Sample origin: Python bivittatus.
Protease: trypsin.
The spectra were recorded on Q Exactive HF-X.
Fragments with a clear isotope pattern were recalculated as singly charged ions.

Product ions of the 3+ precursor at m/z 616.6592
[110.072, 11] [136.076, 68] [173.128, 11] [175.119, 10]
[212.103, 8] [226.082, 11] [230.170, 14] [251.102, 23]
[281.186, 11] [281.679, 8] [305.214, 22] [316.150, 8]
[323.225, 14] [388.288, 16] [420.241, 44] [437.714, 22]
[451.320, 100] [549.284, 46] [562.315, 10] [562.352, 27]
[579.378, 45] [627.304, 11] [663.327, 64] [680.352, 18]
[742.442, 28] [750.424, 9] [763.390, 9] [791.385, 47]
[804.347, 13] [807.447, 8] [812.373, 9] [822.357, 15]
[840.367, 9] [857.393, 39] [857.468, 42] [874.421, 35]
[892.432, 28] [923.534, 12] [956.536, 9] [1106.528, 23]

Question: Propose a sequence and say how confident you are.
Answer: [TMTpro]-DENQTVDYQK[TMTpro] [0.99]

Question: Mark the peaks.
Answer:
136.076  Imm-Y
281.679  y2-NH3 2+
305.214  tag ion
316.150  int TVD
420.241  b1
451.320  y1
549.284  b2
562.352  y2-NH3
579.378  y2
663.327  b3
742.442  y3
763.390  a4
791.385  b4
857.468  y4
874.421  b5-H2O
892.432  b5
956.536  y5
1106.528  b7

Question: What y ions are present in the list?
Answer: y1, y2, y3, y4 and y5.

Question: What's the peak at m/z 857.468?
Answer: At m/z 857.468: y4, corresponding to the last 4 residues (DYQK), charge 1+.

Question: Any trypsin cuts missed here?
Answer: Count: 0.